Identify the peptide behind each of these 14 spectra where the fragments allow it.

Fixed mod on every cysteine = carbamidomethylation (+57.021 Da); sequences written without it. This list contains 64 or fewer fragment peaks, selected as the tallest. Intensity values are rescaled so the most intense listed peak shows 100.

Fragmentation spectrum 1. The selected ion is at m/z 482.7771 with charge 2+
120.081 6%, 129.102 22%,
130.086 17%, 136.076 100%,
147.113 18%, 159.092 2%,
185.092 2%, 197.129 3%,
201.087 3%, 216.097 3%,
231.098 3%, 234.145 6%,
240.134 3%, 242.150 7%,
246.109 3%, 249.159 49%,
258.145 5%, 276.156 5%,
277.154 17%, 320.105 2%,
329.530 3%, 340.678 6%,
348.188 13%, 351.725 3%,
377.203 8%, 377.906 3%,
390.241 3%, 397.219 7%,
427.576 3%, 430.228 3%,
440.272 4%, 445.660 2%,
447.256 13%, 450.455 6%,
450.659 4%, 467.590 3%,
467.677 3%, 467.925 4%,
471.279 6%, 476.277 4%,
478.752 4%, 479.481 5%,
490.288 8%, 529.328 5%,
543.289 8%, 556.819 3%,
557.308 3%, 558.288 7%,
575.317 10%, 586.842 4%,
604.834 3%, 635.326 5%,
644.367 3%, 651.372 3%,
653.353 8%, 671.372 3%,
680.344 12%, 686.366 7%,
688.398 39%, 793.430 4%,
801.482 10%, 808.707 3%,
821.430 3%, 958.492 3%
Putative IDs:
#1 YLLQVNSK (99%)
PTMs: none | Chemical formula: C44H73N11O13 | Protein match: Uncharacterized protein LOC113505338 (LOC113505338, A0A7E5WSI6) | Precursor neutral mass: 963.540 Da
Fragment assignments:
120.081 6% [?], 129.102 22% [y(1)-H2O],
130.086 17% [y(1)-NH3], 136.076 100% [Y immonium],
147.113 18% [y(1)], 159.092 2% [?],
185.092 2% [?], 197.129 3% [?],
201.087 3% [?], 216.097 3% [?],
231.098 3% [?], 234.145 6% [y(2)],
240.134 3% [?], 242.150 7% [int LQ],
246.109 3% [?], 249.159 49% [a(2)],
258.145 5% [?], 276.156 5% [?],
277.154 17% [b(2)], 320.105 2% [?],
329.530 3% [?], 340.678 6% [?],
348.188 13% [y(3)], 351.725 3% [?],
377.203 8% [?], 377.906 3% [?],
390.241 3% [b(3)], 397.219 7% [?],
427.576 3% [?], 430.228 3% [y(4)-NH3],
440.272 4% [?], 445.660 2% [?],
447.256 13% [y(4)], 450.455 6% [?],
450.659 4% [?], 467.590 3% [?],
467.677 3% [?], 467.925 4% [?],
471.279 6% [?], 476.277 4% [?],
478.752 4% [?], 479.481 5% [?],
490.288 8% [?], 529.328 5% [?],
543.289 8% [?], 556.819 3% [?],
557.308 3% [y(5)-H2O], 558.288 7% [y(5)-NH3],
575.317 10% [y(5)], 586.842 4% [?],
604.834 3% [?], 635.326 5% [?],
644.367 3% [?], 651.372 3% [?],
653.353 8% [?], 671.372 3% [y(6)-NH3],
680.344 12% [?], 686.366 7% [?],
688.398 39% [y(6)], 793.430 4% [?],
801.482 10% [y(7)], 808.707 3% [?],
821.430 3% [?], 958.492 3% [?]

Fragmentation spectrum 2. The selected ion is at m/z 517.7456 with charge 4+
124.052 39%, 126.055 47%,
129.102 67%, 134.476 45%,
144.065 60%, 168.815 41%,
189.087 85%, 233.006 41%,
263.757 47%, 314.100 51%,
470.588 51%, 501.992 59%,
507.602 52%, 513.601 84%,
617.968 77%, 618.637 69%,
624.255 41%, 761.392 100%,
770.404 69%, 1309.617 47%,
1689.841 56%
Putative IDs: no reliable match
Precursor neutral mass: 2066.953 Da

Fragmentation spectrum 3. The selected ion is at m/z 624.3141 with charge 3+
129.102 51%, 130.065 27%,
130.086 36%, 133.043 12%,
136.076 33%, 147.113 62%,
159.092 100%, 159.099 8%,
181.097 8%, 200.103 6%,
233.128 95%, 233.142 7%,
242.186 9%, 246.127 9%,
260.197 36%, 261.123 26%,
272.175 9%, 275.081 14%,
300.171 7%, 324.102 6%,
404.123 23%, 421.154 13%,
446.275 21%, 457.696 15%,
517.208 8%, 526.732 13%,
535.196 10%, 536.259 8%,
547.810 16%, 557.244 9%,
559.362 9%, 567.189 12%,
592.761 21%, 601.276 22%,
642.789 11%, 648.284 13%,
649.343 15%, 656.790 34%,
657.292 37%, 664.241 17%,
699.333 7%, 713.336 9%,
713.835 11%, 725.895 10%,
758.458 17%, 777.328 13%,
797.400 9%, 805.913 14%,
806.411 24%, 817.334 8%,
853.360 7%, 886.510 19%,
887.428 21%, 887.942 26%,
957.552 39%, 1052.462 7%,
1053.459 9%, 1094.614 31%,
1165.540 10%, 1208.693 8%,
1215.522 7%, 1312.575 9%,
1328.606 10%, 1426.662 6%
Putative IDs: not identified
Precursor neutral mass: 1869.920 Da

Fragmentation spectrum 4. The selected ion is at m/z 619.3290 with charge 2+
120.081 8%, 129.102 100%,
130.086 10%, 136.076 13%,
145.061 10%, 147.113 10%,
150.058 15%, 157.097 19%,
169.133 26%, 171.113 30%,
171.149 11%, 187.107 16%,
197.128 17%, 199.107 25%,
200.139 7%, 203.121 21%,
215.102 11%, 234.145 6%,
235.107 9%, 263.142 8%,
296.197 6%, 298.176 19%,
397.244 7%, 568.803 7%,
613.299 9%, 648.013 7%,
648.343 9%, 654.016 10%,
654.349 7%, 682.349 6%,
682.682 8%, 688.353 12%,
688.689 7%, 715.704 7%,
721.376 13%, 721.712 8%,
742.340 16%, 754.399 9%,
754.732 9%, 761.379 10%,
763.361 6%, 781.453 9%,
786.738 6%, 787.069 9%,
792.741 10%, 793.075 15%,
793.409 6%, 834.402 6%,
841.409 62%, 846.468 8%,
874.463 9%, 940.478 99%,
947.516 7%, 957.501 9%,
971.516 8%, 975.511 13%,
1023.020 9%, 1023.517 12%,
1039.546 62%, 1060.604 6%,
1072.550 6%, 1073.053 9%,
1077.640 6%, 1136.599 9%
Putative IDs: no confident match
Precursor neutral mass: 1236.643 Da

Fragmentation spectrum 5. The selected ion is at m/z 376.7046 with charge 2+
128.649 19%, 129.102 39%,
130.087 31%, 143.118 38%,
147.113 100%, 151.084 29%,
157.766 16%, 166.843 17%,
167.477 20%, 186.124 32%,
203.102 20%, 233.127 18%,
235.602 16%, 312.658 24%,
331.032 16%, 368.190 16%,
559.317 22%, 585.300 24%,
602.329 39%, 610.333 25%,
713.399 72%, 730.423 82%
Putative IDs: no peptide assigned
Precursor neutral mass: 751.395 Da

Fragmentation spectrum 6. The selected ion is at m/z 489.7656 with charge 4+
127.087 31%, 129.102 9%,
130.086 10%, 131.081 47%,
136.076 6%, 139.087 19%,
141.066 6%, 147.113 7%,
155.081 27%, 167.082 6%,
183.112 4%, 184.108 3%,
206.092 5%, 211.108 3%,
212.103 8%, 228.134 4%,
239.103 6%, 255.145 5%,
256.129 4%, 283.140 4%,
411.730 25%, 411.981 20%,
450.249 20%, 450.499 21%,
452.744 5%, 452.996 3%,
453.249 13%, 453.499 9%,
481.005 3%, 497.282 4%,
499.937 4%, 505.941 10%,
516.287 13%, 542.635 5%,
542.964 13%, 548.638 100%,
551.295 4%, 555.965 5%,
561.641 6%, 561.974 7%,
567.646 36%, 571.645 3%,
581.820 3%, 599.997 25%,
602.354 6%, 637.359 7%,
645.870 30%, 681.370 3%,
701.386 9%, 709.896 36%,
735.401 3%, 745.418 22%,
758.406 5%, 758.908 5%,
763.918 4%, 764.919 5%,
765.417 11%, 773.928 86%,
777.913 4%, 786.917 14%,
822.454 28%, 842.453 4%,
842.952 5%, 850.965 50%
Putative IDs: no confident match
Precursor neutral mass: 1955.033 Da

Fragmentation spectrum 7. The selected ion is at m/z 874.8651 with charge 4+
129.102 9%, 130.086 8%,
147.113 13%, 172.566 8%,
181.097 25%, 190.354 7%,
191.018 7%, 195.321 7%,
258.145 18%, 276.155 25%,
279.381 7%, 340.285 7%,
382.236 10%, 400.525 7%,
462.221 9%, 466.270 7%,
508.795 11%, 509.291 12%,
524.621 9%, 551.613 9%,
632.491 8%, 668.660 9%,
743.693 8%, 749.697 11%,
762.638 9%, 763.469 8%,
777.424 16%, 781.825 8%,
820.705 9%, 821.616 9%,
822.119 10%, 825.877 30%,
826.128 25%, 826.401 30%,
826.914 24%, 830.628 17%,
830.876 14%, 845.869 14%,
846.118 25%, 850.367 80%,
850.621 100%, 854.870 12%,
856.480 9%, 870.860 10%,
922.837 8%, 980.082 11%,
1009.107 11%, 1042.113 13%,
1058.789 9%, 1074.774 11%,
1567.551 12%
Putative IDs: unassigned
Precursor neutral mass: 3495.431 Da

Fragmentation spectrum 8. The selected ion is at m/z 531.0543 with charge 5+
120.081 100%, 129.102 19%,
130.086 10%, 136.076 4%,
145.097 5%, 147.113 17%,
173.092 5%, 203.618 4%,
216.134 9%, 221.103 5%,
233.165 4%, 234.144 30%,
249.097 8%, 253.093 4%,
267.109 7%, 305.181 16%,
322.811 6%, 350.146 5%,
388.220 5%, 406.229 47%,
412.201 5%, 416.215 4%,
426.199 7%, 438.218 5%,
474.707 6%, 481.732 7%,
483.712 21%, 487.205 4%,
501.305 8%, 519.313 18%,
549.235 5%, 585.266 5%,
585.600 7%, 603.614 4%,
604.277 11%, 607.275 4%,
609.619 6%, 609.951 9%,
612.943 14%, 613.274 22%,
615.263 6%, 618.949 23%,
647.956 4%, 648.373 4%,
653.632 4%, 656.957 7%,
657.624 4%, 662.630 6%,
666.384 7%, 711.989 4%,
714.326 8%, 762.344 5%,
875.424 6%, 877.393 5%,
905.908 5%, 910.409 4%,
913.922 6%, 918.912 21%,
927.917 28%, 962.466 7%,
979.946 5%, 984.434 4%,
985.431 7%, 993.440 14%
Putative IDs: unassigned
Precursor neutral mass: 2650.235 Da

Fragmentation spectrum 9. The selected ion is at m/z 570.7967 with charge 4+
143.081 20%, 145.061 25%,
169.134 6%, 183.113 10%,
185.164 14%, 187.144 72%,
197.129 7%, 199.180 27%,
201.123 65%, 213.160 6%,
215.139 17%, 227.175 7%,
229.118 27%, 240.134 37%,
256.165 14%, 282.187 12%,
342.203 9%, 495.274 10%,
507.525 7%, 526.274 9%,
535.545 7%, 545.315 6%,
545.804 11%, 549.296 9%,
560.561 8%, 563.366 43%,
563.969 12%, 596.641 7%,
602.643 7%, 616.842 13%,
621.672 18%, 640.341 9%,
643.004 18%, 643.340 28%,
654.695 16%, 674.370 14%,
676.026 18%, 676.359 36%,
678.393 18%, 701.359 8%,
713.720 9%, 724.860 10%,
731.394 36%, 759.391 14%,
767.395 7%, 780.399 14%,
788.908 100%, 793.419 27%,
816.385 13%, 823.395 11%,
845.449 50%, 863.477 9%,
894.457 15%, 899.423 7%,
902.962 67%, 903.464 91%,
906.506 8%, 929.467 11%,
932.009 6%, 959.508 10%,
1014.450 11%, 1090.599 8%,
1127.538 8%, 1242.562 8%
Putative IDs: unidentified
Precursor neutral mass: 2279.158 Da

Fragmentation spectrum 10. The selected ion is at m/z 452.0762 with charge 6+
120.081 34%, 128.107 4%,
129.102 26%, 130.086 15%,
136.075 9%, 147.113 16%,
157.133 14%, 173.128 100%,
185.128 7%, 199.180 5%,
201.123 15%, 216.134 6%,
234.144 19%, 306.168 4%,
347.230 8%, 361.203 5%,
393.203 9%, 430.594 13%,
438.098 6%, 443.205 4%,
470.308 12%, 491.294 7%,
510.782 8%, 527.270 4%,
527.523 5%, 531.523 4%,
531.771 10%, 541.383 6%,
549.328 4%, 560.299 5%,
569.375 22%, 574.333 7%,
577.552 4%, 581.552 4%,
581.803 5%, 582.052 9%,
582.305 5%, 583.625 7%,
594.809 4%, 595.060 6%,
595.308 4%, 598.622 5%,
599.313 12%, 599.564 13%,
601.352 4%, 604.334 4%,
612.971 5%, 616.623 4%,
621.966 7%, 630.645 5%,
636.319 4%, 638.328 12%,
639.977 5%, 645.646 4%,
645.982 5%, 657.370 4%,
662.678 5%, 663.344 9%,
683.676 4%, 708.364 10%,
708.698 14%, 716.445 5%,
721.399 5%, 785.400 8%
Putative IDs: no reliable match
Precursor neutral mass: 2706.414 Da

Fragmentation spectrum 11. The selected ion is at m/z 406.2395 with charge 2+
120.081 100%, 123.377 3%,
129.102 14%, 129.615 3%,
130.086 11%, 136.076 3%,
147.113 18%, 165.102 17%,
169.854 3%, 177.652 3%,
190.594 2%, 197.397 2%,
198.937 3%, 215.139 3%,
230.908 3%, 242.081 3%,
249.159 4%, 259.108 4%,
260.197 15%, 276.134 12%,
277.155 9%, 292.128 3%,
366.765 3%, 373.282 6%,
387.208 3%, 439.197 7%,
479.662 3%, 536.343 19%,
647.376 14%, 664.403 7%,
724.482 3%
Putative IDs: no confident match
Precursor neutral mass: 810.464 Da

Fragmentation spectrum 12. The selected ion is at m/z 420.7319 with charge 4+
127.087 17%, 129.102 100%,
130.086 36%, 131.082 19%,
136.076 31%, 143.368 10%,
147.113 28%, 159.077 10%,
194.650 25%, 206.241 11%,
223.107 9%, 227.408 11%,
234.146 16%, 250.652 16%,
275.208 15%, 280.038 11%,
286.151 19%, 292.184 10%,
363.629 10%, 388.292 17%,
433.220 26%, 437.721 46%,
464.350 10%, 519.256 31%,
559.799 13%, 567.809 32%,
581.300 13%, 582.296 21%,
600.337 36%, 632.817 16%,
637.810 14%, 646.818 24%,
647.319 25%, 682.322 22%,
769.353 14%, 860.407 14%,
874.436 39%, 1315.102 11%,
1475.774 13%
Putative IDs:
#1 ERFISARESSELKK (98%)
PTMs: none | Chemical formula: C72H122N22O24 | Precursor neutral mass: 1678.898 Da
Fragment assignments:
127.087 17% [?], 129.102 100% [y(1)-H2O],
130.086 36% [y(1)-NH3], 131.082 19% [?],
136.076 31% [?], 143.368 10% [?],
147.113 28% [y(1)], 159.077 10% [?],
194.650 25% [y(3)^2+], 206.241 11% [?],
223.107 9% [?], 227.408 11% [?],
234.146 16% [?], 250.652 16% [?],
275.208 15% [y(2)], 280.038 11% [?],
286.151 19% [b(2)], 292.184 10% [?],
363.629 10% [?], 388.292 17% [y(3)],
433.220 26% [b(3)], 437.721 46% [?],
464.350 10% [?], 519.256 31% [?],
559.799 13% [?], 567.809 32% [y(10)^2+],
581.300 13% [?], 582.296 21% [b(10)^2+],
600.337 36% [?], 632.817 16% [?],
637.810 14% [b(11)-H2O^2+], 646.818 24% [b(11)^2+],
647.319 25% [b(11)^2+ 13C], 682.322 22% [?],
769.353 14% [?], 860.407 14% [?],
874.436 39% [?], 1315.102 11% [?],
1475.774 13% [?]

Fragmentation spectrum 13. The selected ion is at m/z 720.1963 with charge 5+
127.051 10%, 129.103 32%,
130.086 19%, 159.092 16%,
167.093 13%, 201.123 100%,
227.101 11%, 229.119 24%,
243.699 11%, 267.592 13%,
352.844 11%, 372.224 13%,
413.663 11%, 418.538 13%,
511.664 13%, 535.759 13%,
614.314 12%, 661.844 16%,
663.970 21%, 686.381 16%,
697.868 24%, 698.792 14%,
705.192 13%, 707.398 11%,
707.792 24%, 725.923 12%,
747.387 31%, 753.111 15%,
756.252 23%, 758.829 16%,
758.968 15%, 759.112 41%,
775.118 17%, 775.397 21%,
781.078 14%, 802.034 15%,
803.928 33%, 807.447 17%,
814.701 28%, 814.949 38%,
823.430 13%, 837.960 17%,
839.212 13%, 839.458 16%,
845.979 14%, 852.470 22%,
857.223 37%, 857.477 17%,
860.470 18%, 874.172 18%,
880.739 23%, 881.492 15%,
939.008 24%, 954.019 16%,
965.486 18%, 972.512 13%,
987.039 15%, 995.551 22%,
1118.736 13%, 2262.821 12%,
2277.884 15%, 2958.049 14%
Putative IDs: unassigned
Precursor neutral mass: 3595.945 Da

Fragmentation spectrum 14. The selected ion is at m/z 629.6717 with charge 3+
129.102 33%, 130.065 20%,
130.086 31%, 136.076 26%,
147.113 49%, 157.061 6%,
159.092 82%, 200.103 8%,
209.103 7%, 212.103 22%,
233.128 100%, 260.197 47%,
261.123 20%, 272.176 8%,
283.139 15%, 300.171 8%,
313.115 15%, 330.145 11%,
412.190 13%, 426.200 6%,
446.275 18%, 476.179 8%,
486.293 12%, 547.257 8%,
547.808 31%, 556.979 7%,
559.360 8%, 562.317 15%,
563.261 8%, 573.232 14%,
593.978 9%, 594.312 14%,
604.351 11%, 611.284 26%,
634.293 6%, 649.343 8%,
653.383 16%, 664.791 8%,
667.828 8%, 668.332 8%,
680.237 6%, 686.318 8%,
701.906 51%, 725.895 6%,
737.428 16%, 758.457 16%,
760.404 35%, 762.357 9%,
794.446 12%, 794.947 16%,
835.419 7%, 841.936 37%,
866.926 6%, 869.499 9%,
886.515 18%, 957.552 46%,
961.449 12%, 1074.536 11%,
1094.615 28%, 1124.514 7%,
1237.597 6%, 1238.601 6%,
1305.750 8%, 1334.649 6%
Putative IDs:
#1 SDPNAPPNERIPLPELK (90%)
PTMs: none | Chemical formula: C83H135N23O27 | Protein match: Transcription initiation factor TFIID subunit 5 (LOC113506436, A0A7E5WY38) | Precursor neutral mass: 1885.993 Da
Fragment assignments:
129.102 33% [y(1)-H2O], 130.065 20% [?],
130.086 31% [y(1)-NH3], 136.076 26% [?],
147.113 49% [y(1)], 157.061 6% [?],
159.092 82% [?], 200.103 8% [?],
209.103 7% [?], 212.103 22% [?],
233.128 100% [?], 260.197 47% [y(2)],
261.123 20% [?], 272.176 8% [?],
283.139 15% [int PNA], 300.171 8% [?],
313.115 15% [?], 330.145 11% [?],
412.190 13% [?], 426.200 6% [?],
446.275 18% [?], 476.179 8% [?],
486.293 12% [y(4)], 547.257 8% [?],
547.808 31% [?], 556.979 7% [?],
559.360 8% [?], 562.317 15% [y(15)^3+],
563.261 8% [?], 573.232 14% [?],
593.978 9% [?], 594.312 14% [?],
604.351 11% [?], 611.284 26% [?],
634.293 6% [?], 649.343 8% [?],
653.383 16% [y(11)^2+], 664.791 8% [?],
667.828 8% [?], 668.332 8% [?],
680.237 6% [?], 686.318 8% [?],
701.906 51% [y(12)^2+], 725.895 6% [?],
737.428 16% [y(13)^2+], 758.457 16% [?],
760.404 35% [?], 762.357 9% [?],
794.446 12% [y(14)^2+], 794.947 16% [y(14)^2+ 13C],
835.419 7% [?], 841.936 37% [?],
866.926 6% [?], 869.499 9% [?],
886.515 18% [?], 957.552 46% [?],
961.449 12% [?], 1074.536 11% [?],
1094.615 28% [?], 1124.514 7% [?],
1237.597 6% [?], 1238.601 6% [?],
1305.750 8% [y(11)], 1334.649 6% [?]

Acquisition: organism=Trichoplusia ni. The sample: strain: High Five cells; material: purified recombinant human UBR4/KCMF1/CALM1 complex with copurified insect proteins; extract: HisTrap affinity and size-exclusion purification. Digestion: trypsin. Fragmentation: HCD; instrument: Orbitrap Exploris 480.